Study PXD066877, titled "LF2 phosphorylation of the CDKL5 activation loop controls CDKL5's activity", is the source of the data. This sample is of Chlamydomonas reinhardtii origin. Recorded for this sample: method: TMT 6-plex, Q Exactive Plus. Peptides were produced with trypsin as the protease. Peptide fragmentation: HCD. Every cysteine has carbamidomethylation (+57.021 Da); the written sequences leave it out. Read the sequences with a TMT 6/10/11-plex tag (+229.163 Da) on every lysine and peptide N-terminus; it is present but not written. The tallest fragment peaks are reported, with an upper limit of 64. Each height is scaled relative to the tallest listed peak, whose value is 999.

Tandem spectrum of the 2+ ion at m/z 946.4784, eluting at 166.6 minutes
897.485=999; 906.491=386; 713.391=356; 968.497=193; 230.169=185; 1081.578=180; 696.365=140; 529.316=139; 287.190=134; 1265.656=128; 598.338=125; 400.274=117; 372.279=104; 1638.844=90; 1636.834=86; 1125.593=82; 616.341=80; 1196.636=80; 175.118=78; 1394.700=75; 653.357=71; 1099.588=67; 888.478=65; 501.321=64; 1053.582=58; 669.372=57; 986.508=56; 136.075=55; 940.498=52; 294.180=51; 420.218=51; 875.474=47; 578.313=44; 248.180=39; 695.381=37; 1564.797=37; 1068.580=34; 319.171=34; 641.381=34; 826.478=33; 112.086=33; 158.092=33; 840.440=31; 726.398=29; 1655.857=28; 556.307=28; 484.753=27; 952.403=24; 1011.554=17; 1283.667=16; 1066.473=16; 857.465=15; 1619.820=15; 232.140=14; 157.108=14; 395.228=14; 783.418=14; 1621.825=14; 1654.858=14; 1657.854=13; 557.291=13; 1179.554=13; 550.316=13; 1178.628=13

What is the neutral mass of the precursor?
With 1.00728 as the proton mass, (m/z − 1.00728) × 2 = 1890.942 Da.

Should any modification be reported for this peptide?
Yes. Modification entry: phosphorylation on S4.

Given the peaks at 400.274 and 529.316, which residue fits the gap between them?
The spacing of 129.042 matches glutamate (E), whose residue mass is 129.043.

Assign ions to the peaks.
175.118 y1
232.140 y2
319.171 y3
420.218 y4
616.341 y6
713.391 y7
826.478 y8
1011.554 y10
1068.580 y11
1125.593 y12
1196.636 y13
287.190 b1
400.274 b2
529.316 b3
1066.473 b9
1179.554 b10
157.108 y1-H2O
158.092 y1-NH3
695.381 y7-H2O
696.365 y7-NH3
1265.656 y14-H3PO4
1394.700 y15-H3PO4
598.338 b4-H3PO4
669.372 b5-H3PO4
726.398 b6-H3PO4
783.418 b7-H3PO4
840.440 b8-H3PO4
968.497 b9-H3PO4
1081.578 b10-H3PO4
1178.628 b11-H3PO4
372.279 a2
501.321 a3
897.485 parent-H3PO4^2
294.180 int. PPV
395.228 int. PPVT
112.086 immonium R-NH3
230.169 intact tag

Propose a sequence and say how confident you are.
GLES(+79.97)AGGGQLPPVTSGR (very high, 99%)

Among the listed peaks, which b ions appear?
b1, b2, b3, b9 and b10.

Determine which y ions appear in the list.
y1, y2, y3, y4, y6, y7, y8, y10, y11, y12 and y13.